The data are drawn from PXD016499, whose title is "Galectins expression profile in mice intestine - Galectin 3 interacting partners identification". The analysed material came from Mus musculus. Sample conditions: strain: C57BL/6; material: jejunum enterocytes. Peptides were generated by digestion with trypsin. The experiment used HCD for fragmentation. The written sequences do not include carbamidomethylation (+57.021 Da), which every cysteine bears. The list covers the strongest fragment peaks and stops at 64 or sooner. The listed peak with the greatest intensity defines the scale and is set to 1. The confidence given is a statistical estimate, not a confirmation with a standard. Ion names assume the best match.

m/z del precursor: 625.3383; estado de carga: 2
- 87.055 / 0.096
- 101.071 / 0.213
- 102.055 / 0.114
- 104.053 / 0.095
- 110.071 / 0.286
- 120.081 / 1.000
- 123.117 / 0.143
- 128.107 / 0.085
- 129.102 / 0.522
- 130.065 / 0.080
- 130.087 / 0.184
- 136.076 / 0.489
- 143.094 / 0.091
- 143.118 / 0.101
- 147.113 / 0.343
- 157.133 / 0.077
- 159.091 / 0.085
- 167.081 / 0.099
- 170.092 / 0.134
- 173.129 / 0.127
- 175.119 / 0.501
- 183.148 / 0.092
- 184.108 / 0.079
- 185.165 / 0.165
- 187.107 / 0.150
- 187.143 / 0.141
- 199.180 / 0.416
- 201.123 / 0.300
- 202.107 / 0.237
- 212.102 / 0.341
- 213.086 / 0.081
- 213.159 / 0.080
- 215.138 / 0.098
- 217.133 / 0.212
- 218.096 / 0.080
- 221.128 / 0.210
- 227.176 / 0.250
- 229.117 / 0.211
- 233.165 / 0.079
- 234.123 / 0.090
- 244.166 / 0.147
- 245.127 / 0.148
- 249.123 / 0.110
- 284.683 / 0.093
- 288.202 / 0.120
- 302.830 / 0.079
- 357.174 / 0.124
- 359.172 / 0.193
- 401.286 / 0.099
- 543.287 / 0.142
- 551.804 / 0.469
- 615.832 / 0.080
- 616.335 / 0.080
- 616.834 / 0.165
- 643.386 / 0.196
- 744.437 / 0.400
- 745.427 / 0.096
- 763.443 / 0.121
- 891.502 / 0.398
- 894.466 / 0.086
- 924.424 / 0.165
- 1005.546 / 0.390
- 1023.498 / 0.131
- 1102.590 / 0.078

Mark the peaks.
175.119 y1, 288.202 y2, 401.286 y3, 643.386 y5, 744.437 y6, 891.502 y7, 1005.546 y8, 1102.590 y9, 551.804 y9 2+, 245.127 b2, 359.172 b3, 543.287 y9-NH3 2+, 217.133 a2, 616.335 p-H2O 2+, 87.055 N immonium, 101.071 Q immonium, 120.081 F immonium

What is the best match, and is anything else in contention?
FPNFTNQLLR
Confidence: secure, 99%
Not ruled out: -

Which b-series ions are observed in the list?
b2 and b3.

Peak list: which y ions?
y1, y2, y3, y5, y6, y7, y8 and y9.

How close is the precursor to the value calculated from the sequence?
+0.4 ppm, based on a calculated m/z of 625.3380.

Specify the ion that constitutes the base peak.
At m/z 120.081: F immonium, corresponding to the immonium ion of phenylalanine.